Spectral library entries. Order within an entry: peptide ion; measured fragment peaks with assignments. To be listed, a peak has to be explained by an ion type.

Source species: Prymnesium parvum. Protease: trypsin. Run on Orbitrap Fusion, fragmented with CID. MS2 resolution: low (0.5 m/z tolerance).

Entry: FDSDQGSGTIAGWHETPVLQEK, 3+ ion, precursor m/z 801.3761
• 235.09 | 3 [a2]
• 263.11 | 14 [b2]
• 350.11 | 7 [b3]
• 447.15 | 9 [b4-H2O]
• 465.11 | 13 [b4]
• 575.25 | 9 [b5-H2O]
• 593.29 | 17 [b5]
• 697.92 | 17 [y12 2+]
• 713.43 | 8 [y6]
• 719.25 | 4 [b7-H2O]
• 737.24 | 5 [b7]
• 754.51 | 8 [y13 2+]
• 814.53 | 6 [y7]
• 833.46 | 31 [y15 2+]
• 876.95 | 26 [y16 2+]
• 896.47 | 12 [y17-H2O 2+]
• 905.49 | 100 [y17 2+]
• 969.49 | 29 [y18 2+]
• 990.43 | 4 [b10-H2O]
• 1027.05 | 21 [y19 2+]
• 1061.40 | 8 [b11-H2O or y20-H2O 2+]
• 1070.58 | 60 [y20 2+]
• 1080.61 | 5 [y9]
• 1128.04 | 13 [y21 2+]
Estimated confidence: high